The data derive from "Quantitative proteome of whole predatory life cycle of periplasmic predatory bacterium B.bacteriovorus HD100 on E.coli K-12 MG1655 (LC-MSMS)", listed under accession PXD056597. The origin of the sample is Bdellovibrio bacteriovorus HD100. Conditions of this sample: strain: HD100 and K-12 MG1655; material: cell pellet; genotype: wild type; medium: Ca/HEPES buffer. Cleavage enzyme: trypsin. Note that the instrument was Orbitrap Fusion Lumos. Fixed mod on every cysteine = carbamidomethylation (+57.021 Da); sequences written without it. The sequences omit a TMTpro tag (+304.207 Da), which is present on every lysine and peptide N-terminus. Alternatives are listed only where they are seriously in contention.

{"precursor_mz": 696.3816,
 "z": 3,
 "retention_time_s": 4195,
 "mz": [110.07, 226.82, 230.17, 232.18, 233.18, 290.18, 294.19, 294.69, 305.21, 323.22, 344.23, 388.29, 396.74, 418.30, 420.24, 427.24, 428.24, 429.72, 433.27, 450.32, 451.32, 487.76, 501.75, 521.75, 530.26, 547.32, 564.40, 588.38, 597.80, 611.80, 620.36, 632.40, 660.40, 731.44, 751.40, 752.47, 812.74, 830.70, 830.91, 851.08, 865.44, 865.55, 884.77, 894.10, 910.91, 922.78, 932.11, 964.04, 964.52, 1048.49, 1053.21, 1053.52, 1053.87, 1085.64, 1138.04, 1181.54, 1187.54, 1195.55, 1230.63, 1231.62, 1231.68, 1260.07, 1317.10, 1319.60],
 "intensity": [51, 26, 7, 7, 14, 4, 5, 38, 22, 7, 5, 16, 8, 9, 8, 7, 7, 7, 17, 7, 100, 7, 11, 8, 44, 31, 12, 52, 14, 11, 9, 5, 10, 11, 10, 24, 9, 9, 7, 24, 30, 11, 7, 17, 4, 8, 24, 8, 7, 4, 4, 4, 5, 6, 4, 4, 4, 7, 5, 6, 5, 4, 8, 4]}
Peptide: DVTMNHGYLGMIK
Chance of being right: 99%
Modified residues: only the fixed ones
Matched intensity: 41%
Bonds covered: 10 of 12
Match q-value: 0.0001
From protein: Putative acetyltransferase (Bd0589, Q6MQ91)
Position in protein: 262-274
Protein's organism: Bdellovibrio bacteriovorus
Stretches of unproven order: V2-T3, G10-M11
Annotated peaks: imm(H) 110.07; intact tag 305.21; b1 420.24; y1 451.32; b6²⁺ 501.75; b7-NH3²⁺ 521.75; b7²⁺ 530.26; y2 564.40; b8²⁺ 611.80; b3 620.36; b4 751.40; y4 752.47; b5 865.44; y5 865.55; y7 1085.64